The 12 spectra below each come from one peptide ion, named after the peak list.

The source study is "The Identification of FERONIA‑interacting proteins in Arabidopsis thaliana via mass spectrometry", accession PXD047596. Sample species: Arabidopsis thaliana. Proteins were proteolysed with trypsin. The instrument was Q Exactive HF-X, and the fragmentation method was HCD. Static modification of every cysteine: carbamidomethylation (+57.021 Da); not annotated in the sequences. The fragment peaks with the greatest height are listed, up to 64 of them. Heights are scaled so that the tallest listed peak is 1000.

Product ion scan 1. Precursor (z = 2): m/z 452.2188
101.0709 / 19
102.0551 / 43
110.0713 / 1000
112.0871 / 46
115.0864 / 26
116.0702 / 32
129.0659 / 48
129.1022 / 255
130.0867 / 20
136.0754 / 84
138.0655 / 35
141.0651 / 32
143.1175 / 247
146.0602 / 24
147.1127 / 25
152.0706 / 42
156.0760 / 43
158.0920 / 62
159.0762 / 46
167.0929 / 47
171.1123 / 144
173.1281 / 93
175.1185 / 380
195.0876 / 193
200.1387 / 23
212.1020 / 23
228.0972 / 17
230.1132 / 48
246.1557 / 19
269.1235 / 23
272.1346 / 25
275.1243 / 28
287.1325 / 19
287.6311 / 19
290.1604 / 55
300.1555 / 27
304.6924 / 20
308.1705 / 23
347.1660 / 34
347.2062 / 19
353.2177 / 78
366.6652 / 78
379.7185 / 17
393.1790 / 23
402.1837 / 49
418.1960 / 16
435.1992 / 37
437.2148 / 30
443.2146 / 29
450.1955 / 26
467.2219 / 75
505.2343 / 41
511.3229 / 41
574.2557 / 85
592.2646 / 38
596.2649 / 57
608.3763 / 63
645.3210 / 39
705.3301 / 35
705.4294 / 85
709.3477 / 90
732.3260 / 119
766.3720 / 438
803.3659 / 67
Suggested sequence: HGIEYER
Estimated confidence: high, 99%
Alternative assignments: none
Assigned peaks:
* 175.1185 = y1
* 467.2219 = y3
* 596.2649 = y4
* 709.3477 = y5
* 766.3720 = y6
* 195.0876 = b2
* 308.1705 = b3
* 437.2148 = b4
* 158.0920 = y1-NH3
* 287.1325 = y2-NH3
* 450.1955 = y3-NH3
* 290.1604 = b3-H2O
* 167.0929 = a2
* 443.2146 = p-H2O^2
* 143.1175 = internal-GI-CO
* 171.1123 = internal-GI
* 300.1555 = internal-GIE
* 102.0551 = E immonium
* 110.0713 = H immonium
* 112.0871 = R-NH3 immonium
* 136.0754 = Y immonium

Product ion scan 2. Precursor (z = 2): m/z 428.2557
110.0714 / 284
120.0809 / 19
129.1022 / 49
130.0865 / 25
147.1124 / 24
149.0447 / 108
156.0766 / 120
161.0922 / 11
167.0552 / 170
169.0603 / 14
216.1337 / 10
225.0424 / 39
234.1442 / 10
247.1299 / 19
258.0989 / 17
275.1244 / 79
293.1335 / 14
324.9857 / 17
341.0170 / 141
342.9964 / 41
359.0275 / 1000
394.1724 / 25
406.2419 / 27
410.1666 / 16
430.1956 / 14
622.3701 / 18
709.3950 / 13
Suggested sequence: TPRPVASK
Estimated confidence: fairly high, 90%
Alternative assignments: none
Assigned peaks:
* 147.1124 = y1
* 234.1442 = y2
* 622.3701 = b6
* 709.3950 = b7
* 129.1022 = y1-H2O
* 130.0865 = y1-NH3
* 216.1337 = y2-H2O

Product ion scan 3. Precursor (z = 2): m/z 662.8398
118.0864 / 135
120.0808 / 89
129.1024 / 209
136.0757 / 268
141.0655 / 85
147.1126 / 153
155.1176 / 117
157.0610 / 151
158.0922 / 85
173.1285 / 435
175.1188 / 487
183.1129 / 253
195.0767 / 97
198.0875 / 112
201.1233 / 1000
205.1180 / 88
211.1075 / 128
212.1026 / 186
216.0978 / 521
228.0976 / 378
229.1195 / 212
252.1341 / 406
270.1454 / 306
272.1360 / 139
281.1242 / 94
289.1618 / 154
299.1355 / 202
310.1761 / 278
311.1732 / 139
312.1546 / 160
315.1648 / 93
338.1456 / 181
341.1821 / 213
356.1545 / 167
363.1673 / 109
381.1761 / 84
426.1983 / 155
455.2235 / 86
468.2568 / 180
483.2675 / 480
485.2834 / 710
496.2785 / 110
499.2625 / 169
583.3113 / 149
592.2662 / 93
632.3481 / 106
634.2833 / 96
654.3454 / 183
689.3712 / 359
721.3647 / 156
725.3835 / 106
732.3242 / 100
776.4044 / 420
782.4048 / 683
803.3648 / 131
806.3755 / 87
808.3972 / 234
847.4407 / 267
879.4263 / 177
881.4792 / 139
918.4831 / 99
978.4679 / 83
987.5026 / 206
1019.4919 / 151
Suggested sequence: EVTNVGAASSVYK
Estimated confidence: high, 99%
Alternative assignments: none
Assigned peaks:
* 147.1126 = y1
* 310.1761 = y2
* 496.2785 = y4
* 583.3113 = y5
* 654.3454 = y6
* 725.3835 = y7
* 782.4048 = y8
* 881.4792 = y9
* 229.1195 = b2
* 129.1024 = y1-H2O
* 211.1075 = b2-H2O
* 312.1546 = b3-H2O
* 426.1983 = b4-H2O
* 201.1233 = a2
* 315.1648 = internal-VTN
* 136.0757 = Y immonium

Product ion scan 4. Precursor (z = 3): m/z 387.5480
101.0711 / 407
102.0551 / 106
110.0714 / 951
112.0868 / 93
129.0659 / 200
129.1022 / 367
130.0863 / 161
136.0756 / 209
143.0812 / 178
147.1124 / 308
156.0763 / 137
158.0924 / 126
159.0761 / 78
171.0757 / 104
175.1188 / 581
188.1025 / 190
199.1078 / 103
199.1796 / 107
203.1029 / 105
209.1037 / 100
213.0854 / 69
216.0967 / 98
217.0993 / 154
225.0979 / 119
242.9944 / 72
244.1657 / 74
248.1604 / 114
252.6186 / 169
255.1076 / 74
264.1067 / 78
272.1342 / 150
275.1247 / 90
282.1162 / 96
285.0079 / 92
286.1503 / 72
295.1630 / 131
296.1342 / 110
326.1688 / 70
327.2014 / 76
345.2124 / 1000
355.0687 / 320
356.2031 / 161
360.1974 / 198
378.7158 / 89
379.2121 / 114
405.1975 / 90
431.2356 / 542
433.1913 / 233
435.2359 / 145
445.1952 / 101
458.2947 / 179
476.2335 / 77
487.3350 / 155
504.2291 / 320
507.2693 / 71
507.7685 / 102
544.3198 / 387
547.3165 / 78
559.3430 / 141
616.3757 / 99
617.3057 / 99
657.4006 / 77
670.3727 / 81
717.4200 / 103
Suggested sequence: SHAHALLAANR
Estimated confidence: high, 99%
Alternative assignments: none
Assigned peaks:
* 175.1188 = y1
* 360.1974 = y3
* 431.2356 = y4
* 544.3198 = y5
* 657.4006 = y6
* 225.0979 = b2
* 296.1342 = b3
* 433.1913 = b4
* 217.0993 = b4^2
* 504.2291 = b5
* 252.6186 = b5^2
* 617.3057 = b6
* 158.0924 = y1-NH3
* 272.1342 = y2-NH3
* 405.1975 = a4
* 476.2335 = a5
* 110.0714 = H immonium
* 112.0868 = R-NH3 immonium

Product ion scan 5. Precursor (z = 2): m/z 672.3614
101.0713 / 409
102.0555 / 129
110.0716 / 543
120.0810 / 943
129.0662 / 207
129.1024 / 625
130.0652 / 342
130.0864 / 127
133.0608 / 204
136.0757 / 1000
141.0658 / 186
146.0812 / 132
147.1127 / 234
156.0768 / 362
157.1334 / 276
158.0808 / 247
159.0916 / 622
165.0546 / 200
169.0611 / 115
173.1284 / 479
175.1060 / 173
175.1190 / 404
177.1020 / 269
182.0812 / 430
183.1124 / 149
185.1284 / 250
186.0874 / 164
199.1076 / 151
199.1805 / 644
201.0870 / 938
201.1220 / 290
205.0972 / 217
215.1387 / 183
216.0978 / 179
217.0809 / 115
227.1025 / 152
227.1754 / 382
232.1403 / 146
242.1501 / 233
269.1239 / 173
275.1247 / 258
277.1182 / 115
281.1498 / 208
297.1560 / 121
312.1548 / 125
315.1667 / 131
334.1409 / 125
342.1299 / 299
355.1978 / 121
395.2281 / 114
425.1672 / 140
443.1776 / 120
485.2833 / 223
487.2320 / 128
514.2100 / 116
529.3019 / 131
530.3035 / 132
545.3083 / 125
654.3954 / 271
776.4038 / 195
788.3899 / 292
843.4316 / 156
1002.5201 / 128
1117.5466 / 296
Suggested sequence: ILDTINEIQER
Estimated confidence: fairly high, 90%
Alternative assignments: none
Assigned peaks:
* 175.1190 = y1
* 545.3083 = y4
* 788.3899 = y6
* 1002.5201 = y8
* 1117.5466 = y9
* 227.1754 = b2
* 199.1805 = a2
* 101.0713 = Q immonium
* 102.0555 = E immonium

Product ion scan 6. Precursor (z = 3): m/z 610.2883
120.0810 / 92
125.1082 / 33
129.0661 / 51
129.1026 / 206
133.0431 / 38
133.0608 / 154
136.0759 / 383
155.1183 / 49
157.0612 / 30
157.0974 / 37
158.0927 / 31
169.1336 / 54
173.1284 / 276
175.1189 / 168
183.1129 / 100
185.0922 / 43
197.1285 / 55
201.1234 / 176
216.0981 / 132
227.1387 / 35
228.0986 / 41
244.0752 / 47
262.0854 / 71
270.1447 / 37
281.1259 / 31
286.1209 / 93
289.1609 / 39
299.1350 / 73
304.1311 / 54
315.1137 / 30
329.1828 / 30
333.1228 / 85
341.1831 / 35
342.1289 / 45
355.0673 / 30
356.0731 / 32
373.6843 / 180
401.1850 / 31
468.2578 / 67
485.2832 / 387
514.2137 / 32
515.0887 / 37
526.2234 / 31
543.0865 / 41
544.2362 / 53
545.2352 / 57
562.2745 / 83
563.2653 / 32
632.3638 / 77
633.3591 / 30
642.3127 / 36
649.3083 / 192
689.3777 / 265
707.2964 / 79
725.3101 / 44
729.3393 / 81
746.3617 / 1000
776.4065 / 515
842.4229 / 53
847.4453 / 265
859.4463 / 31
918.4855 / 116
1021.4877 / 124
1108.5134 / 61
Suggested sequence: TNTTGSYASSLPSNLCR
Estimated confidence: fairly high, 90%
Alternative assignments: none
Assigned peaks:
* 175.1189 = y1
* 562.2745 = y4
* 649.3083 = y5
* 746.3617 = y6
* 373.6843 = y6^2
* 859.4463 = y7
* 216.0981 = b2
* 725.3101 = b7
* 158.0927 = y1-NH3
* 729.3393 = y6-NH3
* 842.4229 = y7-NH3
* 299.1350 = b3-H2O
* 544.2362 = b6-H2O
* 707.2964 = b7-H2O
* 133.0431 = C(cam) immonium
* 136.0759 = Y immonium

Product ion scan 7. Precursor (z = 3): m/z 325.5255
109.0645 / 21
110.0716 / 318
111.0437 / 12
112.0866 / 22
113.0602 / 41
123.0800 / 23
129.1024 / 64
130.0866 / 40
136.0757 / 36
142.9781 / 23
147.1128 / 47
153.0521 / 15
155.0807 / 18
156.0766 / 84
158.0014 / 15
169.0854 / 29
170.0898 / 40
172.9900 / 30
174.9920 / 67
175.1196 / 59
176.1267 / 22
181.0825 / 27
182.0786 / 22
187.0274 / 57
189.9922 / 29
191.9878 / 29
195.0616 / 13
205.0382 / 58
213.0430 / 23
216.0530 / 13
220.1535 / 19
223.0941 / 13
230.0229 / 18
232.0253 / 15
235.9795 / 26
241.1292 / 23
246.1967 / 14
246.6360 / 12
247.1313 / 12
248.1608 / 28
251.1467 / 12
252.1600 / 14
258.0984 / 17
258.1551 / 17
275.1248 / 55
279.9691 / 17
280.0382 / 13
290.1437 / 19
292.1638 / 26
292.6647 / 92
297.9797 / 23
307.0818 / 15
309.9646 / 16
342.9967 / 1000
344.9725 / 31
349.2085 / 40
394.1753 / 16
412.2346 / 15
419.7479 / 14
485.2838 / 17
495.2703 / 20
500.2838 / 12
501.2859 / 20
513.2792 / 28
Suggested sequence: TRPGTITTK
Estimated confidence: fairly high, 90%
Alternative assignments: none
Assigned peaks:
* 147.1128 = y1
* 248.1608 = y2
* 349.2085 = y3
* 258.1551 = b2
* 412.2346 = b4
* 513.2792 = b5
* 129.1024 = y1-H2O
* 130.0866 = y1-NH3
* 241.1292 = b2-NH3
* 495.2703 = b5-H2O
* 485.2838 = a5
* 112.0866 = R-NH3 immonium

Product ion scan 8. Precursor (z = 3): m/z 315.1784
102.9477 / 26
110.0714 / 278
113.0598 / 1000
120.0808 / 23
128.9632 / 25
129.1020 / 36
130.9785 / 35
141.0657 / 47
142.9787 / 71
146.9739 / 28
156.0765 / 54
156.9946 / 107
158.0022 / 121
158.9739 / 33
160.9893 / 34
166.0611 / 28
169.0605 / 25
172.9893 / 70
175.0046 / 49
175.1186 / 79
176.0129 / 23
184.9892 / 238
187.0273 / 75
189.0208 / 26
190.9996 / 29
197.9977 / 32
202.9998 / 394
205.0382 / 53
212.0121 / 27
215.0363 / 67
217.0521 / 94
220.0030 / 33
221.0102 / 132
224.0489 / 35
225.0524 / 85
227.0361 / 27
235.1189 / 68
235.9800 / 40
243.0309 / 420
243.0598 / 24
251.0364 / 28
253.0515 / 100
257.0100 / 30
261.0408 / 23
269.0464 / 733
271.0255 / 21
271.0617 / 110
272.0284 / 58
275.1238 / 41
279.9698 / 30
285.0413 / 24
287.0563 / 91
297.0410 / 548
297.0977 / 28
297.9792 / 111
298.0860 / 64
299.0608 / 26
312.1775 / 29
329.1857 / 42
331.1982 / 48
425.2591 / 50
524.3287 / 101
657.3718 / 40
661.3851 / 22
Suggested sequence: ANPHVIHR
Estimated confidence: fairly high, 90%
Alternative assignments: none
Assigned peaks:
* 175.1186 = y1
* 312.1775 = y2
* 425.2591 = y3
* 524.3287 = y4
* 661.3851 = y5
* 331.1982 = y5^2
* 169.0605 = b2-NH3
* 110.0714 = H immonium

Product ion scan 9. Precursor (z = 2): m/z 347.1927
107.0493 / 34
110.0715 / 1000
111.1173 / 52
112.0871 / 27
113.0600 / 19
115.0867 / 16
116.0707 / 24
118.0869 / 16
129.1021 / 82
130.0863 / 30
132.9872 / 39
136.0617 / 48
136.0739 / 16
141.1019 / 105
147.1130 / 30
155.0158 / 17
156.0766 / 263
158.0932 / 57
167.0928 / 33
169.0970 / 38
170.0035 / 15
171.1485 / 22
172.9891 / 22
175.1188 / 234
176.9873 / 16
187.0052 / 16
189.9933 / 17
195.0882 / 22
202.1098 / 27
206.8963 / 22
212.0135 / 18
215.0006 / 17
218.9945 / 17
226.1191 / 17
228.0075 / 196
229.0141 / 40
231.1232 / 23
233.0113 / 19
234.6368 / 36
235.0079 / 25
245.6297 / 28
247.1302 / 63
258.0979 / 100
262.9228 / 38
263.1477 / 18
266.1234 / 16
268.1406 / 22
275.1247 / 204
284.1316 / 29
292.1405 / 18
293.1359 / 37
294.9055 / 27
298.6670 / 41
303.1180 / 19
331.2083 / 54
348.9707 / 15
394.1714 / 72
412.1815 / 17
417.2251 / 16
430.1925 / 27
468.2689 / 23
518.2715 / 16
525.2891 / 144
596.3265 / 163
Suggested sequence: PAGHGVR
Estimated confidence: fairly high, 95%
Alternative assignments: none
Assigned peaks:
* 175.1188 = y1
* 331.2083 = y3
* 468.2689 = y4
* 234.6368 = y4^2
* 525.2891 = y5
* 263.1477 = y5^2
* 596.3265 = y6
* 298.6670 = y6^2
* 169.0970 = b2
* 226.1191 = b3
* 158.0932 = y1-NH3
* 141.1019 = a2
* 167.0928 = internal-GH-CO
* 195.0882 = internal-GH
* 266.1234 = internal-AGH
* 110.0715 = H immonium
* 112.0871 = R-NH3 immonium

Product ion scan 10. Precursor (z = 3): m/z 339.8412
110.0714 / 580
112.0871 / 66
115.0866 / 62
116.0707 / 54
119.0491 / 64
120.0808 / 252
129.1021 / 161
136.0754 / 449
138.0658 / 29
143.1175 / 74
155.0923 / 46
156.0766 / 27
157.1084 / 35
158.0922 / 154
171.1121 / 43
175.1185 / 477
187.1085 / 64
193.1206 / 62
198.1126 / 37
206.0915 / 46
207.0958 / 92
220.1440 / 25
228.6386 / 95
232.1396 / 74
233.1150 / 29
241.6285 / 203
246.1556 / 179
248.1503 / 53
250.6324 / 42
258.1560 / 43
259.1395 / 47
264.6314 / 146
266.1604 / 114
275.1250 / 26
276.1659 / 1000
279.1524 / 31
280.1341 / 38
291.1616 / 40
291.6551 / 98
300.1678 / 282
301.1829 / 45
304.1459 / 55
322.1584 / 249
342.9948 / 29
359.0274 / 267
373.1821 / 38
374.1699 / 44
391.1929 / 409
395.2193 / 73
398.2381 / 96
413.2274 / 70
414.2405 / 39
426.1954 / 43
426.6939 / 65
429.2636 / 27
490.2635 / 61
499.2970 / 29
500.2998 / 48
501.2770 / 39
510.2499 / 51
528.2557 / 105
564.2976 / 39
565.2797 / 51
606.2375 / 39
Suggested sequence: HKFDVDTR
Estimated confidence: high, 99%
Alternative assignments: none
Assigned peaks:
* 175.1185 = y1
* 276.1659 = y2
* 391.1929 = y3
* 490.2635 = y4
* 266.1604 = b2
* 413.2274 = b3
* 528.2557 = b4
* 264.6314 = b4^2
* 157.1084 = y1-H2O
* 158.0922 = y1-NH3
* 258.1560 = y2-H2O
* 259.1395 = y2-NH3
* 373.1821 = y3-H2O
* 374.1699 = y3-NH3
* 248.1503 = b2-H2O
* 395.2193 = b3-H2O
* 198.1126 = b3-H2O^2
* 510.2499 = b4-H2O
* 110.0714 = H immonium
* 112.0871 = R-NH3 immonium
* 120.0808 = F immonium

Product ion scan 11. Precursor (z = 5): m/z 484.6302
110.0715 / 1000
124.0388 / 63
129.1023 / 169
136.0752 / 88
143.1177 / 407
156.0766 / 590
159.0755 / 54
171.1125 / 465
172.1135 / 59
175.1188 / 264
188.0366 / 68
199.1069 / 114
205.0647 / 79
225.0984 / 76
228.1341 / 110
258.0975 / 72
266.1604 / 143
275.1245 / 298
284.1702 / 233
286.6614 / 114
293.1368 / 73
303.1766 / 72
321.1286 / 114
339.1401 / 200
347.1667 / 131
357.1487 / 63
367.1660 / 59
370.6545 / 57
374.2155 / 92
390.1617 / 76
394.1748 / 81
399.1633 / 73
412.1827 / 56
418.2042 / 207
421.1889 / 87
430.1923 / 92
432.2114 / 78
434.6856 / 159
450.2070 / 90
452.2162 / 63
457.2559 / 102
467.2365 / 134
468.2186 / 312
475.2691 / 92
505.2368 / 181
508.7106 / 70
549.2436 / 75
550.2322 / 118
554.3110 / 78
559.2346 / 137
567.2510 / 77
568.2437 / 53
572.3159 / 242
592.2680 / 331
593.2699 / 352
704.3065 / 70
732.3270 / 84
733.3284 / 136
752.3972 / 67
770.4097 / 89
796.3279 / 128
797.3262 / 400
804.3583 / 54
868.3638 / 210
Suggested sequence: HSHHHHSSSTPSSAATPTPTAGAR
Estimated confidence: fairly high, 90%
Alternative assignments: none
Assigned peaks:
* 175.1188 = y1
* 303.1766 = y3
* 374.2155 = y4
* 572.3159 = y6
* 286.6614 = y6^2
* 770.4097 = y8
* 225.0984 = b2
* 568.2437 = b10^2
* 457.2559 = y5-H2O
* 554.3110 = y6-H2O
* 508.7106 = b9-H2O^2
* 559.2346 = b10-H2O^2
* 399.1633 = internal-HSSS
* 412.1827 = internal-HHH
* 549.2436 = internal-HHHH
* 110.0715 = H immonium

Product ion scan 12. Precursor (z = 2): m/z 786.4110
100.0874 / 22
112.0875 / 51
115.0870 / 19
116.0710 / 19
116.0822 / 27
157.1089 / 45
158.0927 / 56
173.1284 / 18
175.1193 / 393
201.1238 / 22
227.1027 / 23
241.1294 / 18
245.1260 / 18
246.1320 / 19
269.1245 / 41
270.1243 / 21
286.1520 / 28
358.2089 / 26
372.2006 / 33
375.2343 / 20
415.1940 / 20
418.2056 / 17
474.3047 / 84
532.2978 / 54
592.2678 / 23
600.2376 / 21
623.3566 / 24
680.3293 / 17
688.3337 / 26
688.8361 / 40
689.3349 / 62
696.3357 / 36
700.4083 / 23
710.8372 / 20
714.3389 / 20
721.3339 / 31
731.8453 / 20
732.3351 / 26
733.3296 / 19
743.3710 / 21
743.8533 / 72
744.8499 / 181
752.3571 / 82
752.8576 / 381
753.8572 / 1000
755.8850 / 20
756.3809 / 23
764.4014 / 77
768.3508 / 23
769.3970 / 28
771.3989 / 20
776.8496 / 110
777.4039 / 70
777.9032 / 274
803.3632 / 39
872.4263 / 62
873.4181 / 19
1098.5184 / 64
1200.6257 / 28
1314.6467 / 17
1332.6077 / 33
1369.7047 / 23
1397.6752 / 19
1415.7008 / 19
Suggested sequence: RTNPTTSNPEVSIR
Estimated confidence: high, 99%
Alternative assignments: none
Assigned peaks:
* 175.1193 = y1
* 375.2343 = y3
* 474.3047 = y4
* 700.4083 = y6
* 1200.6257 = y11
* 1314.6467 = y12
* 1415.7008 = y13
* 372.2006 = b3
* 872.4263 = b8
* 1098.5184 = b10
* 157.1089 = y1-H2O
* 158.0927 = y1-NH3
* 358.2089 = y3-NH3
* 241.1294 = b2-NH3
* 777.4039 = p-H2O^2
* 777.9032 = p-NH3^2
* 112.0875 = R-NH3 immonium